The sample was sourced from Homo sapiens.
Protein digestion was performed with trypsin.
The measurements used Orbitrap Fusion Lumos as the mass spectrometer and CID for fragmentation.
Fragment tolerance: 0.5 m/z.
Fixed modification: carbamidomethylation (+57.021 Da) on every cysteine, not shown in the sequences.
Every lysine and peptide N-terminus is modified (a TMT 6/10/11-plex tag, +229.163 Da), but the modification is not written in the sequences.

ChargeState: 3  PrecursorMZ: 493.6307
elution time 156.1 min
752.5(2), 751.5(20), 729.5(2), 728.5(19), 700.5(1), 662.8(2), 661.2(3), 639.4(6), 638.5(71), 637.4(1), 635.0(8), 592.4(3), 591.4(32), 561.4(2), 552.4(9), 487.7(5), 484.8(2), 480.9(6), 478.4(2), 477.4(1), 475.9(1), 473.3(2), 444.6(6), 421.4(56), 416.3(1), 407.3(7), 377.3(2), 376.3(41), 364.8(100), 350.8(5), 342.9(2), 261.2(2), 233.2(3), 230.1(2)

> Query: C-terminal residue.
K = lysine.

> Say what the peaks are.
376.3 (y1 +K), 638.5 (y3 +FD), 751.5 (y4 +L), 591.4 (b3 +TIF), 728.5 (b4 +H), 364.8 (b4++), 421.4 (b5++ +L), 552.4 (b7++ +FD), 473.3 (y2-H2O), 377.3 (y1 isotope), 592.4 (b3 isotope), 639.4 (y3 isotope), 729.5 (b4 isotope), 752.5 (y4 isotope)

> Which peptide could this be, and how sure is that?
TIFHLFDK (prob. 0.99)